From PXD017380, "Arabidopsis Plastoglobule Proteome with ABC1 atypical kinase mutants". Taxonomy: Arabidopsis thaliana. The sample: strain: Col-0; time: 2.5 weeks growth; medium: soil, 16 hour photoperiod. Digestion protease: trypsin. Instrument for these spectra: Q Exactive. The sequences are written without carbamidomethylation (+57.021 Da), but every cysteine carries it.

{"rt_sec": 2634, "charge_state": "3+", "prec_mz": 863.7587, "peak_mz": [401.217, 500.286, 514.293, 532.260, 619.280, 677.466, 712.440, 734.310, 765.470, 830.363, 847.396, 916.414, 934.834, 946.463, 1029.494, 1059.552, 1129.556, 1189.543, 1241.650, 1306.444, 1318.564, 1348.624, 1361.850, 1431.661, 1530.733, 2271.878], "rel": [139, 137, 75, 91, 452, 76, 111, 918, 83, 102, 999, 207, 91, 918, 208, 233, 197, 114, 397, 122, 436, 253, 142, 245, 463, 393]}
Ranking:
#1 IVPFGVVGEDDICEIVLDSNDQR (probable)
Modified residues: only the fixed ones
Formula: C111H177N29O40S
Calculated mass: 2588.2428 Da
Precursor mass error: +4.4 ppm
Bond coverage: 8 of 22
Precursor neutral mass: 2588.254 Da
Order taken from the database: I1-V7, G8-I12, C13-E14, N20-R23
Interpreted peaks: 500.286 int(PFGVV), 532.260 y4, 619.280 y5, 712.440 b7, 734.310 y6, 830.363 y7-NH3, 847.396 y7, 946.463 y8, 1029.494 y18-H2O++, 1059.552 y9, 1241.650 b12, 1348.624 y11, 1530.733 b14